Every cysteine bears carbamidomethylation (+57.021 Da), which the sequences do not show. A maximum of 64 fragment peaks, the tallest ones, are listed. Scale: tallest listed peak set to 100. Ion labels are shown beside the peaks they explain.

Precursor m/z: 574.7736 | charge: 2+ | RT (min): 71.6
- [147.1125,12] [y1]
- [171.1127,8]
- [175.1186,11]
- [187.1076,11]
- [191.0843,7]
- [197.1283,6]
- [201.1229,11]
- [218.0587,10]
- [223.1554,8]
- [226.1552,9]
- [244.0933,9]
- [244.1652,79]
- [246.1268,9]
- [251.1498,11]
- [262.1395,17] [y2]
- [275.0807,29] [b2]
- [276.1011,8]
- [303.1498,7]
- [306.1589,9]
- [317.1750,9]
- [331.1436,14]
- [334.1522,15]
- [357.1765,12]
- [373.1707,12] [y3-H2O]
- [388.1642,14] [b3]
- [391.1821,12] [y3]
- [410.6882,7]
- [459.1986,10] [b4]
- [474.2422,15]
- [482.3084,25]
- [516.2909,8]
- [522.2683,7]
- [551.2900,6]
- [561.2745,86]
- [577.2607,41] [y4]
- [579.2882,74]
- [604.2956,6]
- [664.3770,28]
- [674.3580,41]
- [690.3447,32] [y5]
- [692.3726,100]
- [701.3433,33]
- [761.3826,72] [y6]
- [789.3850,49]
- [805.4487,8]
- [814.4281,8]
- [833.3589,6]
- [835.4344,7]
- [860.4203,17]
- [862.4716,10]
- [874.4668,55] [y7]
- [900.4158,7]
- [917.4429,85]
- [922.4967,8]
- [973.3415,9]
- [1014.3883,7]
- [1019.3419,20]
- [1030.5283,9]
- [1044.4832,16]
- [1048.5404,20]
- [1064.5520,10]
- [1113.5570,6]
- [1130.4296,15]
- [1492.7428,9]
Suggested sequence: NCLALWEDK, 99%
Calculated mass: 1147.5332 Da | Mass error: -0.5 ppm | Share of listed intensity explained: 23% | Neutral mass: 1147.533 Da
Likely also present: HLEAAGILGADISNANR [z=3] - y1 175.1186, b2 251.1498, y4 474.2422, b5 522.2683, y5 561.2745, b6 579.2882, y6 674.3580, b7 692.3726, y7 789.3850, y8 860.4203, b9 862.4716, y9 917.4429, y10 1030.5283, b11 1048.5404

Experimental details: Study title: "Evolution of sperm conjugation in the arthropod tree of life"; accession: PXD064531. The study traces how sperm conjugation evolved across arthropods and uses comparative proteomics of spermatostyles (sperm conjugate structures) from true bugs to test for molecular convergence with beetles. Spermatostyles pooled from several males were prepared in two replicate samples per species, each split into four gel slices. Spermatostyles microdissected from seminal vesicles, sperm removed, solubilised in Laemmli buffer, separated by SDS-PAGE into 4 slices, in-gel trypsin digestion; nanoLC C18 90 min gradient on Orbitrap Fusion Lumos, data-dependent top-20 CID MS/MS. Sample details: organism: Cuerna striata; material: spermatostyles (pooled from several males); extract: SDS-PAGE gel slice, in-gel tryptic digest; fraction: gel slice 4. Digestion was done with trypsin. Spectrometer: Orbitrap Fusion Lumos.